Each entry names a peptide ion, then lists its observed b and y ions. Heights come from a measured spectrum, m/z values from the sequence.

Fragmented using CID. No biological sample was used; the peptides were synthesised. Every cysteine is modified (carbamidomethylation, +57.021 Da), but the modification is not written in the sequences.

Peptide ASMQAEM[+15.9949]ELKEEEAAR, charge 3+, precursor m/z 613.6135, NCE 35
[246.1561,4] = y2
[290.1169,1] = b3
[317.1932,8] = y3
[416.7116,28] = y7^2
[418.1755,11] = b4
[446.2358,22] = y4
[473.2536,11] = y8^2
[489.2126,8] = b5
[537.7749,7] = y9^2
[568.2598,11] = b10^2
[575.2784,18] = y5
[632.7811,11] = b11^2
[675.8139,46] = y11^2
[697.3023,20] = b12^2
[704.3210,24] = y6
[711.3325,82] = y12^2
[761.8236,8] = b13^2
[765.2906,3] = b7
[775.3618,100] = y13^2
[797.3422,5] = b14^2
[832.4159,4] = y7
[832.8607,3] = b15^2
[840.8820,70] = y14^2
[884.3980,8] = y15^2
[894.3332,4] = b8
[1007.4172,16] = b9

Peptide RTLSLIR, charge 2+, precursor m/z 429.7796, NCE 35
[175.1190,67] = y1
[258.1561,3] = b2
[288.2030,4] = y2
[342.7238,6] = b6^2
[351.7291,2] = y6^2
[371.2401,4] = b3
[401.2871,43] = y3
[458.2722,7] = b4
[488.3191,11] = y4
[571.3562,66] = b5
[601.4032,26] = y5
[684.4403,100] = b6
[702.4509,54] = y6

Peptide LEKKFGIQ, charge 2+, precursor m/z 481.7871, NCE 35
[147.0764,15] = y1
[243.1339,26] = b2
[260.1605,3] = y2
[317.1819,2] = y3
[352.2105,20] = b6^2
[360.7238,61] = y6^2
[371.2289,3] = b3
[408.7525,4] = b7^2
[425.2451,24] = y7^2
[464.2504,35] = y4
[499.3239,6] = b4
[592.3453,36] = y5
[646.3923,6] = b5
[703.4138,14] = b6
[720.4403,100] = y6
[816.4978,42] = b7
[849.4828,9] = y7

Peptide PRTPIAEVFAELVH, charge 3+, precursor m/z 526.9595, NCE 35
[156.0768,4] = y1
[254.1611,1] = b2
[255.1452,7] = y2
[283.1765,2] = b5^2
[284.6581,2] = y5^2
[318.6950,6] = b6^2
[355.2088,1] = b3
[358.1923,28] = y6^2
[368.2292,11] = y3
[383.2163,45] = b7^2
[407.7265,18] = y7^2
[432.7505,99] = b8^2
[472.2478,5] = y8^2
[497.2718,45] = y4
[506.2847,69] = b9^2
[507.7664,58] = y9^2
[541.8033,39] = b10^2
[565.3456,10] = b5
[568.3090,66] = y5
[606.3246,21] = b11^2
[612.8348,9] = y11^2
[636.3828,11] = b6
[662.8666,17] = b12^2
[663.3586,14] = y12^2
[712.4008,28] = b13^2
[715.3774,100] = y6
[765.4254,39] = b7
[814.4457,11] = y7
[864.4938,25] = b8
[943.4883,2] = y8
[1014.5255,1] = y9

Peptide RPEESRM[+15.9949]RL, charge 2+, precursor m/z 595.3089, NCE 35
[254.1611,12] = b2
[383.2037,5] = b3
[435.2384,3] = y3
[451.7111,2] = b7^2
[512.2463,8] = b4
[517.2584,19] = y8^2
[529.7617,100] = b8^2
[678.3716,5] = y5
[807.4141,3] = y6
[1033.5095,3] = y8

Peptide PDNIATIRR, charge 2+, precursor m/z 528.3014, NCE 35
[175.1190,6] = y1
[213.0870,2] = b2
[308.6981,1] = y5^2
[327.1299,5] = b3
[365.2401,1] = y6^2
[422.2616,100] = y7^2
[440.2140,2] = b4
[441.2456,1] = b8^2
[444.3041,1] = y3
[479.7751,4] = y8^2
[511.2511,5] = b5
[545.3518,3] = y4
[616.3889,5] = y5
[881.4839,7] = b8

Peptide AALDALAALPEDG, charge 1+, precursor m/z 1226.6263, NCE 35
[417.1616,2] = y4
[442.2296,2] = b5
[530.2457,3] = y5
[555.3137,5] = b6
[626.3508,13] = b7
[672.3199,2] = y7
[697.3879,55] = b8
[810.4720,100] = b9
[907.5247,1] = b10
[1036.5674,2] = b11
[1151.5942,4] = b12

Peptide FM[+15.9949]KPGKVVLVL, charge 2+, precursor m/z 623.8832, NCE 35
[231.1703,8] = y2
[295.1111,5] = b2
[344.2544,2] = y3
[402.7255,2] = b7^2
[412.7838,1] = y8^2
[423.2061,51] = b3
[443.3228,3] = y4
[452.2597,7] = b8^2
[476.8313,4] = y9^2
[508.8017,26] = b9^2
[520.2588,3] = b4
[542.3912,3] = y5
[550.3490,3] = y10^2
[558.3359,100] = b10^2
[577.2803,6] = b5
[670.4861,2] = y6
[705.3752,9] = b6
[727.5076,1] = y7
[804.4437,9] = b7
[824.5604,23] = y8
[903.5121,23] = b8
[952.6553,3] = y9
[1016.5961,15] = b9

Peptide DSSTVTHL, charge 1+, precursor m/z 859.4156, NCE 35
[269.1608,28] = y2
[290.0983,3] = b3
[370.2085,81] = y3
[391.1460,4] = b4
[469.2769,7] = y4
[490.2144,2] = b5
[570.3246,10] = y5
[591.2620,11] = b6
[657.3566,20] = y6
[728.3210,100] = b7
[744.3887,78] = y7

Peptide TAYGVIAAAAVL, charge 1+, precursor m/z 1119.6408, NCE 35
[676.3665,2] = b7
[747.4036,3] = b8
[818.4407,11] = b9
[889.4778,35] = b10
[988.5462,100] = b11

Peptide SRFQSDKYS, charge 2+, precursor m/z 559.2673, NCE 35
[244.1404,4] = b2
[269.1132,13] = y2
[391.2088,2] = b3
[397.2082,9] = y3
[425.2143,2] = b7^2
[506.7460,100] = b8^2
[512.2351,2] = y4
[515.7513,9] = y8^2
[519.2674,17] = b4
[599.2672,2] = y5
[606.2994,6] = b5
[721.3264,34] = b6
[849.4213,43] = b7
[874.3941,2] = y7

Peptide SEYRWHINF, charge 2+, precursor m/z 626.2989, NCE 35
[217.0819,2] = b2
[280.1292,10] = y2
[393.2133,4] = y3
[430.1959,18] = b6^2
[436.7299,3] = y6^2
[486.7379,23] = b7^2
[518.2616,29] = y7^2
[530.2722,12] = y4
[536.2463,7] = b4
[543.7594,100] = b8^2
[582.7829,4] = y8^2
[716.3515,2] = y5
[722.3256,6] = b5
[859.3846,25] = b6
[872.4526,2] = y6
[972.4686,35] = b7
[1035.5159,3] = y7

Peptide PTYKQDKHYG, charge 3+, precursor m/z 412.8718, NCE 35
[199.1077,9] = b2
[239.1026,32] = y2
[245.6366,1] = b4^2
[252.6319,2] = y4^2
[309.6659,2] = b5^2
[310.1454,2] = y5^2
[362.1711,3] = b3
[367.1794,12] = b6^2
[374.1747,5] = y6^2
[376.1616,17] = y3
[431.2269,10] = b7^2
[438.2221,11] = y7^2
[490.2660,55] = b4
[499.7563,15] = b8^2
[504.2565,13] = y4
[519.7538,60] = y8^2
[570.2776,100] = y9^2
[581.2880,1] = b9^2
[618.3246,1] = b5
[619.2834,9] = y5
[733.3515,4] = b6
[747.3420,5] = y6
[861.4465,5] = b7
[875.4370,2] = y7

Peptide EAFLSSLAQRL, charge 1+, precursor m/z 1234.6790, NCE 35
[416.2616,3] = y3
[461.2395,2] = b4
[487.2987,6] = y4
[548.2715,2] = b5
[600.3828,6] = y5
[635.3035,3] = b6
[687.4148,6] = y6
[748.3876,6] = b7
[774.4468,8] = y7
[819.4247,8] = b8
[887.5309,4] = y8
[947.4833,3] = b9
[1034.5994,10] = y9
[1103.5844,99] = b10
[1105.6365,100] = y10